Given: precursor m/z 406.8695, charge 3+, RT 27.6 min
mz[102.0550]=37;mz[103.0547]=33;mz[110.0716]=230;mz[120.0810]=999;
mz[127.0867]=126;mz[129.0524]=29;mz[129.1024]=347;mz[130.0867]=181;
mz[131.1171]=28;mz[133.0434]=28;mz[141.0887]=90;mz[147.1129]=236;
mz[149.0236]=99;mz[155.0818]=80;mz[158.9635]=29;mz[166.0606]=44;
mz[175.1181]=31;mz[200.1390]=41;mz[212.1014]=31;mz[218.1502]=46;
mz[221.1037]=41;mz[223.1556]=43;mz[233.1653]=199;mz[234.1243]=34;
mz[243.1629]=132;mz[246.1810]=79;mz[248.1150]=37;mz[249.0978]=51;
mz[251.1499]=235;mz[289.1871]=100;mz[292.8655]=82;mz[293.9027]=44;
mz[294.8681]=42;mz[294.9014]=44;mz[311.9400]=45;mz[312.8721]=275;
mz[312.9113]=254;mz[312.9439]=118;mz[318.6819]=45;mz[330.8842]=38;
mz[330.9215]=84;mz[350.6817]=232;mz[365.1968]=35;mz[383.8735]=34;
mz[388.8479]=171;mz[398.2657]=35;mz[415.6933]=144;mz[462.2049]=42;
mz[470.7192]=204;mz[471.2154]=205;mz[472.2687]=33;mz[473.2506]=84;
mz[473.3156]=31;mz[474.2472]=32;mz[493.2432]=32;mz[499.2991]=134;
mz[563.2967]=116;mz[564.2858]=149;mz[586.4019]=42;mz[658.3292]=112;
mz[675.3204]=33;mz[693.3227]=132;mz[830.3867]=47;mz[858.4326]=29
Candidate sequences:
1. FIQHEASC(+57.02)VK (99%)
Modified residues: carbamidomethylation on C8 | Elemental formula: C53H83N15O16S | Precursor error: +0.3 ppm | Cleavages seen: 6 of 9 | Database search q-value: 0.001 | Taxon: Felis catus | Order not fixed by the main ion series: F1-Q3, S7-C8
Matched peaks:
mz[102.0550]=37 immonium E;mz[103.0547]=33 n/a;mz[110.0716]=230 immonium H;mz[120.0810]=999 immonium F;
mz[127.0867]=126 n/a;mz[129.0524]=29 n/a;mz[129.1024]=347 y1-18;mz[130.0867]=181 y1-17;
mz[131.1171]=28 n/a;mz[133.0434]=28 immonium C(cam);mz[141.0887]=90 n/a;mz[147.1129]=236 y1;
mz[149.0236]=99 n/a;mz[155.0818]=80 n/a;mz[158.9635]=29 n/a;mz[166.0606]=44 n/a;
mz[175.1181]=31 n/a;mz[200.1390]=41 n/a;mz[212.1014]=31 n/a;mz[218.1502]=46 n/a;
mz[221.1037]=41 n/a;mz[223.1556]=43 n/a;mz[233.1653]=199 a2;mz[234.1243]=34 n/a;
mz[243.1629]=132 n/a;mz[246.1810]=79 y2;mz[248.1150]=37 n/a;mz[249.0978]=51 n/a;
mz[251.1499]=235 n/a;mz[289.1871]=100 n/a;mz[292.8655]=82 n/a;mz[293.9027]=44 n/a;
mz[294.8681]=42 n/a;mz[294.9014]=44 n/a;mz[311.9400]=45 n/a;mz[312.8721]=275 n/a;
mz[312.9113]=254 n/a;mz[312.9439]=118 n/a;mz[318.6819]=45 n/a;mz[330.8842]=38 n/a;
mz[330.9215]=84 n/a;mz[350.6817]=232 n/a;mz[365.1968]=35 n/a;mz[383.8735]=34 n/a;
mz[388.8479]=171 n/a;mz[398.2657]=35 n/a;mz[415.6933]=144 y7^2;mz[462.2049]=42 n/a;
mz[470.7192]=204 y8-18^2;mz[471.2154]=205 y8-17^2;mz[472.2687]=33 n/a;mz[473.2506]=84 n/a;
mz[473.3156]=31 n/a;mz[474.2472]=32 n/a;mz[493.2432]=32 y4;mz[499.2991]=134 n/a;
mz[563.2967]=116 n/a;mz[564.2858]=149 y5;mz[586.4019]=42 n/a;mz[658.3292]=112 n/a;
mz[675.3204]=33 n/a;mz[693.3227]=132 y6;mz[830.3867]=47 y7;mz[858.4326]=29 n/a

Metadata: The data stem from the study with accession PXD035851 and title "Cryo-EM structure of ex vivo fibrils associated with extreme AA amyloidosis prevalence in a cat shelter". Organism(s): Felis catus. Cleaved with trypsin. Data were collected with HCD fragmentation on Q Exactive.